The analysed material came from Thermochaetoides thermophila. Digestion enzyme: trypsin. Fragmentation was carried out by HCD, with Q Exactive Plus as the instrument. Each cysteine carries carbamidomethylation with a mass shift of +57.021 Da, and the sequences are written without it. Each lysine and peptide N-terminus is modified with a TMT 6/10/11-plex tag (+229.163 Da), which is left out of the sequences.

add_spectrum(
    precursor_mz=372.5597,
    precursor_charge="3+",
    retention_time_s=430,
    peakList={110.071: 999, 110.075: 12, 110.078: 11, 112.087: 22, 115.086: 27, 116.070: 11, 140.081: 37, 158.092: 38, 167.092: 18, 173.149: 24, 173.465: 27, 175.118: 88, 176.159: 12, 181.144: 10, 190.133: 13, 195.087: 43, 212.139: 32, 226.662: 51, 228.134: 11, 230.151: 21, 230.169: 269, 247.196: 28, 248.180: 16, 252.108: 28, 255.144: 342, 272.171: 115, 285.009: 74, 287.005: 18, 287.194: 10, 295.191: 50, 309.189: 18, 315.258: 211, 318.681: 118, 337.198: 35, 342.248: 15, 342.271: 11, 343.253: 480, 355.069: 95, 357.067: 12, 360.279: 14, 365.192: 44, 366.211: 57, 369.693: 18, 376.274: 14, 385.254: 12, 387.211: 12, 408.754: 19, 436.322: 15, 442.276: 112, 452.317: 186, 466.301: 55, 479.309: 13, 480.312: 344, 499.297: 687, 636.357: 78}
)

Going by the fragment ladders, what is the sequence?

The precursor ion (m/z 372.5597, charge 3+) has a neutral mass of 1114.657 Da.

The y series goes from the C-terminus, and its starting value is water plus a proton (19.018):
y1 175.118: +156.100 = R
y2 272.171: +97.053 = P
y3 385.254: +113.083 = L/I
y4 442.276: +57.022 = G
y5 499.297: +57.021 = G
y6 636.357: +137.060 = H
MH+ - last y ion: 479.31 = possibly H + L/I, after taking off the terminal +229.16 (order not shown)

From a start of one proton (1.007), the b ions read from the N-terminal end:
b1 343.253: +342.246 = L/I with the terminal +229.16
b2 480.312: +137.059 = H

Match: LHHGGIPR, calculated mass 1114.656 Da. The masses do not tell L from I, so that choice is not read from the ladders.

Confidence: 0.99
Fragment annotation:
- 175.12: y1
- 272.17: y2
- 385.25: y3
- 442.28: y4
- 499.30: y5
- 636.36: y6
- 318.68: y6++
- 387.21: y7++
- 343.25: b1
- 480.31: b2
- 309.19: b3++
- 366.21: b5++
- 158.09: y1-NH3
- 255.14: y2-NH3
- 315.26: a1
- 452.32: a2
- 167.09: internal-HG-CO
- 195.09: internal-HG
- 228.13: internal-GGI
- 252.11: internal-HGG
- 365.19: internal-HGGI
- 110.07: H immonium
- 112.09: R-NH3 immonium
- 230.17: cleaved tag